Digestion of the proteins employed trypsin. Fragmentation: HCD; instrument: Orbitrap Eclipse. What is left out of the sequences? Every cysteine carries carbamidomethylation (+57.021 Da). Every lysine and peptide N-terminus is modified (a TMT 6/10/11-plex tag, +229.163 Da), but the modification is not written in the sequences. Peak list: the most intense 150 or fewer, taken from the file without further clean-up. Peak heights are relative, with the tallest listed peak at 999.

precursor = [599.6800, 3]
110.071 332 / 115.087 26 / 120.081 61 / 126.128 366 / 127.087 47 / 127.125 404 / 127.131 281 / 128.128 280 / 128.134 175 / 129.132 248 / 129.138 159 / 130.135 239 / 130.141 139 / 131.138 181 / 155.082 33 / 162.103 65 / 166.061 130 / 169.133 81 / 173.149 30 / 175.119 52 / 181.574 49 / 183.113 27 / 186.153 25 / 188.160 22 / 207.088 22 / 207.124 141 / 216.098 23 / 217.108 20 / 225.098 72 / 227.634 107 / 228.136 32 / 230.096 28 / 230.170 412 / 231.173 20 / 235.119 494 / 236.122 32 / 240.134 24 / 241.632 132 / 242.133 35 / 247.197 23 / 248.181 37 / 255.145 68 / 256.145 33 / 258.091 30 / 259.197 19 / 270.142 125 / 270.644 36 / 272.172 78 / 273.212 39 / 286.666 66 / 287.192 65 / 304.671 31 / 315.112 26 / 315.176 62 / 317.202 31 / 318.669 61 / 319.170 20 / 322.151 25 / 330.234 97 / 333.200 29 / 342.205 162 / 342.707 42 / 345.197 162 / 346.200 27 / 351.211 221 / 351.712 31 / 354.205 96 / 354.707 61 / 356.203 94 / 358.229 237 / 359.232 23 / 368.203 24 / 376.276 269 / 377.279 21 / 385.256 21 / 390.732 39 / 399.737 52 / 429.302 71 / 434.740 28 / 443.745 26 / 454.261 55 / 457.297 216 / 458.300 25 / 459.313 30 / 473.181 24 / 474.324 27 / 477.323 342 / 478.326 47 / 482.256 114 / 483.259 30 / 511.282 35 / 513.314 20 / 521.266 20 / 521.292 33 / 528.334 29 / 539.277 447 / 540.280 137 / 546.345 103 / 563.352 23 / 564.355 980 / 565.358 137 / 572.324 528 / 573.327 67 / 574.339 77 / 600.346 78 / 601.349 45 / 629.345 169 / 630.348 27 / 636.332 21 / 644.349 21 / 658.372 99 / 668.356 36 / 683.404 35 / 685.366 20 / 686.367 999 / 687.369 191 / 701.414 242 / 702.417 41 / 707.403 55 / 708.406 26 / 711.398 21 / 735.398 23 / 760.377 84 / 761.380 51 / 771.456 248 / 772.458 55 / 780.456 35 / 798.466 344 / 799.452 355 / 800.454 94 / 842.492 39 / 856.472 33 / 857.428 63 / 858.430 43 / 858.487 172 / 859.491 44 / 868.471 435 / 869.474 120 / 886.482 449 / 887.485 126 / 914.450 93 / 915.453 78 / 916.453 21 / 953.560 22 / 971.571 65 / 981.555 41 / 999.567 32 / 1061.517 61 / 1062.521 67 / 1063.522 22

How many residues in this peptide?
14 residues.

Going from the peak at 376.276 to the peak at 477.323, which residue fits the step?
Observed 101.047, residue mass 101.048, matched to threonine (T).

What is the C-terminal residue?
Lysine, written K.

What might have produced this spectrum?
GAVDGGLSIPHSTK, very high, 99%

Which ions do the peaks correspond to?
y1+: 376.276
y2+: 477.323
y3+: 564.355
y4+: 701.414
y4++: 351.211
y5+: 798.466
y5++: 399.737
b1+: 287.192
b2+: 358.229
b3+: 457.297
b4+: 572.324
b5+: 629.345
b6+: 686.367
b7+: 799.452
b8+: 886.482
b9+: 999.567
y2-H2O+: 459.313
y3-H2O+: 546.345
y4-H2O+: 683.404
y4-H2O++: 342.205
y5-H2O+: 780.456
y5-H2O++: 390.732
y12-H2O++: 711.398
b6-H2O+: 668.356
b8-H2O+: 868.471
b9-H2O+: 981.555
a1+: 259.197
a2+: 330.234
a3+: 429.302
a5+: 601.349
a6+: 658.372
a7+: 771.456
a8+: 858.487
a9+: 971.571
HS-H2O internal: 207.088
PH-CO internal: 207.124
HS internal: 225.098
GGL internal: 228.136
PH internal: 235.119
PHS internal: 322.151
immonium H: 110.071
intact tag: 230.170
tag reporter: 126.128
tag reporter: 127.125
tag reporter: 127.131
tag reporter: 128.128
tag reporter: 128.134
tag reporter: 129.132
tag reporter: 129.138
tag reporter: 130.135
tag reporter: 130.141
tag reporter: 131.138
intact tag M+1: 231.173
PH internal M+1: 236.122
y4-H2O++ M+1: 342.707
y4++ M+1: 351.712
b2+ M+1: 359.232
y1+ M+1: 377.279
b3+ M+1: 458.300
y2+ M+1: 478.326
y3+ M+1: 565.358
b4+ M+1: 573.327
b5+ M+1: 630.348
b6+ M+1: 687.369
y4+ M+1: 702.417
a7+ M+1: 772.458
b7+ M+1: 800.454
a8+ M+1: 859.491
b8-H2O+ M+1: 869.474
b8+ M+1: 887.485

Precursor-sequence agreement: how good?
The computed m/z is 599.6805; the error is therefore -0.9 ppm.